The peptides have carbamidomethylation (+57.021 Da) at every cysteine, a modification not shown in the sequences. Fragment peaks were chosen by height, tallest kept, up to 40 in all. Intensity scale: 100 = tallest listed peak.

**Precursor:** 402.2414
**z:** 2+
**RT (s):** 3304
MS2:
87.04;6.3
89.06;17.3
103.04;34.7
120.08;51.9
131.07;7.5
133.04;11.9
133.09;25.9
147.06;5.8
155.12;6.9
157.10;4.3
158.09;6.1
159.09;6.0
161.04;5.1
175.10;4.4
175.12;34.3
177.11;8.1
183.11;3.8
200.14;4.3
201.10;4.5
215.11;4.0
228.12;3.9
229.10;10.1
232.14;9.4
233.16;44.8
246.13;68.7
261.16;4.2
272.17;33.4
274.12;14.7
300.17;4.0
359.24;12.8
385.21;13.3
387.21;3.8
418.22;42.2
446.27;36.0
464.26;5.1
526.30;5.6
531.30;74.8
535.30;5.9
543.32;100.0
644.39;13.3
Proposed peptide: FLPSLAR
Posterior probability: 0.95
Competing matches: none close
Modified residues: none | Formula: C38H62N10O9 | Monoisotopic mass: 802.4701 Da | Matched intensity: 43% | Cleavages seen: 4 of 6 | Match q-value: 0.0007 | Neutral mass: 802.468 Da | Residues whose order the peaks leave open: F1-L2, L5-A6
Explained peaks: {"y(1)": 175.12, "y(3)": 359.24, "y(4)": 446.27, "y(5)": 543.32, "y(5)^2": 272.17, "b(2)": 261.16, "y(1)-NH3": 158.09, "y(5)-NH3": 526.30, "a(2)": 233.16, "imm(F)": 120.08}

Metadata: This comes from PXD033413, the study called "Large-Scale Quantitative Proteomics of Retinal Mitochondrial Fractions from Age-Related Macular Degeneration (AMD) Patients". Sample origin: Homo sapiens. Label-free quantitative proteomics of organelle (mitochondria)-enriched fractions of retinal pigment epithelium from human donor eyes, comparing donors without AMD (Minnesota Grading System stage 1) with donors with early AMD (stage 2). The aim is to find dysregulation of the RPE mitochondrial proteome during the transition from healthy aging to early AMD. Recorded for this sample: material: retinal pigment epithelium, organelle-enriched fraction; clinical group: no AMD (Minnesota Grading System stage 1). Proteolysis was carried out with trypsin. MS instrument: Orbitrap Fusion Lumos.